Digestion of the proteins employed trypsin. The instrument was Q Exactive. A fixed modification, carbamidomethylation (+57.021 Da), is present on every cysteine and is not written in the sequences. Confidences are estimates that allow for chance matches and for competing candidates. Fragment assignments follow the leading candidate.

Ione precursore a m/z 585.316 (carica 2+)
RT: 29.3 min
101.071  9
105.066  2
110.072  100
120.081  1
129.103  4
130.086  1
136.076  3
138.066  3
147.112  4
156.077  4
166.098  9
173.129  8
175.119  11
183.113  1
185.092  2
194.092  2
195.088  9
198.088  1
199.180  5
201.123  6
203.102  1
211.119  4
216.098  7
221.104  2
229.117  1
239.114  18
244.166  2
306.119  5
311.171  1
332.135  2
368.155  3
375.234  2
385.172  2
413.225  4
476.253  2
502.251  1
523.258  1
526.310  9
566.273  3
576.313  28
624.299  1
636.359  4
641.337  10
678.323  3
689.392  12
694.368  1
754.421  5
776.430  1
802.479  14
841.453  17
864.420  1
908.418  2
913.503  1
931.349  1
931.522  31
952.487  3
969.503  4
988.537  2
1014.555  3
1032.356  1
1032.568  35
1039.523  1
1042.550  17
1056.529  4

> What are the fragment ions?
175.12 = y1 +R; 375.23 = y3 +SI; 689.39 = y6 +SQV; 802.48 = y7 +I; 931.52 = y8 +E; 1032.57 = y9 +T; 239.11 = b2 +HT; 368.16 = b3 +E; 913.50 = y8-H2O; 1014.56 = y9-H2O; 221.10 = b2-H2O; 678.32 = b6-H2O; 864.42 = b8-H2O; 211.12 = a2; 576.31 = p-H2O++; 173.13 = internal IS-CO; 183.11 = internal IS-H2O; 198.09 = internal SQ-H2O; 201.12 = internal IS; 216.10 = internal SQ; 101.07 = Q immonium; 110.07 = H immonium

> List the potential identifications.
- HTEISQVSIR [0.99]

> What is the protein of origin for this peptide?
Response regulator (PV946_18390, A0A9Q3LJQ6), residues 184 to 193; number of other genes with the same peptide: 1.

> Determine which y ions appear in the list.
y1, y3, y6, y7, y8 and y9.